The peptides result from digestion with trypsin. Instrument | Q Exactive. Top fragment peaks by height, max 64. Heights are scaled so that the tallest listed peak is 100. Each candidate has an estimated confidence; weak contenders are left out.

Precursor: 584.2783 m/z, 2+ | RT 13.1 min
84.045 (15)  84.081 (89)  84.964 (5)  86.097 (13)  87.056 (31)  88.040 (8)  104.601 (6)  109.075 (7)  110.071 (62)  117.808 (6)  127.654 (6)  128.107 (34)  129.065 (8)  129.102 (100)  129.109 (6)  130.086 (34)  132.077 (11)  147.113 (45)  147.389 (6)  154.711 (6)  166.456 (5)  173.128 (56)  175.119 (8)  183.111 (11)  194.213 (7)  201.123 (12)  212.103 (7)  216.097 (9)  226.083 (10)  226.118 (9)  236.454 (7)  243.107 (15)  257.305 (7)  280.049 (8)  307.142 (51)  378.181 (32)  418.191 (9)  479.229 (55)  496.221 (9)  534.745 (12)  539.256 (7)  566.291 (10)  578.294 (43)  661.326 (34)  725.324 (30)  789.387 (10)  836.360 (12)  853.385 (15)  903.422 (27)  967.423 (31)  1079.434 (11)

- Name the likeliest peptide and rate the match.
  VTNQM(+15.99)VTAC(+57.02)K (prob. 99%)

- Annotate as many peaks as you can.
  y1 147.113, y2 307.142, y3 378.181, y4 479.229, y5 578.294, y6 725.324, y7 853.385, y8 967.423, y9(2+) 534.745, b2 201.123, y1-H2O 129.102, y1-NH3 130.086, y7-CH4SO 789.387, y7-NH3 836.360, y7-H2O(2+) 418.191, b2-H2O 183.111, a2 173.128, int(TN) 216.097, int(NQ) 243.107, Q-NH3 immonium 84.045, K-NH3 immonium 84.081, N immonium 87.056

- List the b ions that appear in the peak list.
  b2.

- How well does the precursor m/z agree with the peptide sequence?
  A theoretical m/z of 584.2785 puts the error at -0.3 ppm.

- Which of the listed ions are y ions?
  y1, y2, y3, y4, y5, y6, y7, y8 and y9.